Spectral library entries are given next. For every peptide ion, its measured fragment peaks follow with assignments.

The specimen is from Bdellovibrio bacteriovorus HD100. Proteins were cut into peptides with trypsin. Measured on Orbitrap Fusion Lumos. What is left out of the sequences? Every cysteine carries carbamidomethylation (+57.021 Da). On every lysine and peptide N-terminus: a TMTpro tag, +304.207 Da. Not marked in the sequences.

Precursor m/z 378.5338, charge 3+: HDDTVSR
1118.937,0.05
745.273,0.06
692.320,0.35 = y6
674.312,0.07 = y6-18
663.455,0.05
577.294,0.34 = y5
559.282,0.09 = y5-18
557.305,0.05 = b2
462.268,0.41 = y4
451.389,0.05
444.258,0.05 = y4-18
442.275,0.17 = b1
415.194,0.06
406.264,0.08
387.193,0.07 = b4(2+)
362.238,0.06
361.220,0.19 = y3
343.211,0.06 = y3-18
336.669,0.29 = b3(2+)
305.215,0.79 = cleaved tag
301.334,0.06
279.155,0.19 = b2(2+)
270.148,0.06 = b2-18(2+)
262.151,0.20 = y2
245.125,0.16 = y2-17
243.358,0.06
233.181,0.05
226.822,0.59
221.641,0.46 = b1(2+)
207.644,1.00
175.119,0.16 = y1
110.072,0.30 = immonium H
Reliability: 0.99